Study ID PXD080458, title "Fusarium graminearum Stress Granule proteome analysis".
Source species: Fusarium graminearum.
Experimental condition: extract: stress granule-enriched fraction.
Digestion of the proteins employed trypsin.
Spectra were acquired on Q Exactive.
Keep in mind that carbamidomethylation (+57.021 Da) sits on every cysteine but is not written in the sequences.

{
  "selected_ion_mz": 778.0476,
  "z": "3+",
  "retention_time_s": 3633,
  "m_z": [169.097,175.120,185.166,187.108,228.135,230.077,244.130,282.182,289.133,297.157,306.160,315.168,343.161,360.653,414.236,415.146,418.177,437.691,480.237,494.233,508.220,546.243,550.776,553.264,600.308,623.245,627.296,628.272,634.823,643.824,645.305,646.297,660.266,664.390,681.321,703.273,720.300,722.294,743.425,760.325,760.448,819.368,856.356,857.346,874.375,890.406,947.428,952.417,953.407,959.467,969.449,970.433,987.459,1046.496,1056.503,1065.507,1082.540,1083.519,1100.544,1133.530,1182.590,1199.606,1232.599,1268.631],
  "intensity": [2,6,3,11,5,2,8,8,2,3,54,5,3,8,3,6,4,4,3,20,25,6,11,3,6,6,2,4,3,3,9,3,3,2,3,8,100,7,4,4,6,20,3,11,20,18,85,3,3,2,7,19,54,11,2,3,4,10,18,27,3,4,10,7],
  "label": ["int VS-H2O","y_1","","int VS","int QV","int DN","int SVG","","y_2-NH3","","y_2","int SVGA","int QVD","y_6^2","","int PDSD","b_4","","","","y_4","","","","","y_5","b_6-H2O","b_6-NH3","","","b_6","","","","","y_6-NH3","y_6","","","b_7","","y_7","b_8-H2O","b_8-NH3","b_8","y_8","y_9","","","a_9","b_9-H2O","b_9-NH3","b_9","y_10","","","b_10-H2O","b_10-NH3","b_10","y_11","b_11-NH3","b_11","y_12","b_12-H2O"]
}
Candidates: {"TGMQQVDNLLVSVGAVPDSDMR": "very strong"}
Mods: none; Monoisotopic mass: 2331.1199 Da; Mass error: +0.5 ppm; Share of listed intensity explained: 84%; From protein: Phosducin domain-containing protein (FUG_LOCUS72985, A0A2H3GGY0); Protein positions: 199-220; Neutral mass: 2331.121 Da